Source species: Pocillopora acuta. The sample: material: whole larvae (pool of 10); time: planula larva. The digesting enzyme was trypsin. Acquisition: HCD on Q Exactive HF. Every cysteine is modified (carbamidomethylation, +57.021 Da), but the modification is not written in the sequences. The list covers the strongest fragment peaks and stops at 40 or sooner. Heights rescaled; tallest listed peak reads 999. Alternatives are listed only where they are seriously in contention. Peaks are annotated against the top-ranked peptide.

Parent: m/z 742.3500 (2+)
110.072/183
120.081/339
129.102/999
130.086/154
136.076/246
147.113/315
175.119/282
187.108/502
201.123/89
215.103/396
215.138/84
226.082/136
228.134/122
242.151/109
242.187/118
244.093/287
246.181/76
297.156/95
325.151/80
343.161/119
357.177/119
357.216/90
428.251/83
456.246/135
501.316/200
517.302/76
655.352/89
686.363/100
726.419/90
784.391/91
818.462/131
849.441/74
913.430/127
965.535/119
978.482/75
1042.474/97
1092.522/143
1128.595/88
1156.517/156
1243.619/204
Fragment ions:
* 129.102 = y1-H2O
* 187.108 = a2
* 215.103 = b2
* 120.081 = Imm-F
* 147.113 = y1
* 1156.517 = y9
* 130.086 = y1-NH3
* 1092.522 = y9-CH4SO
* 456.246 = int VINE
* 913.430 = y7
* 357.177 = int INE
* 1042.474 = y8
* 784.391 = y6
* 655.352 = y5
* 978.482 = y8-CH4SO
Peptide call: DVINEEETM(+15.99)FLK
Certainty: 0.99
Mods: oxidation on M9 | Monoisotopic mass: 1482.6912 Da | Error: -3.9 ppm | Matched intensity: 53% | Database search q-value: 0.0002 | Measured neutral mass: 1482.685 Da
Probable second peptide in the scan: LKDYFSTIGDVVK (2+, m/z 742.90): b2 242.187, y2 246.181, b3 357.216, y8 818.462, y9 965.535, y10 1128.595, y11 1243.619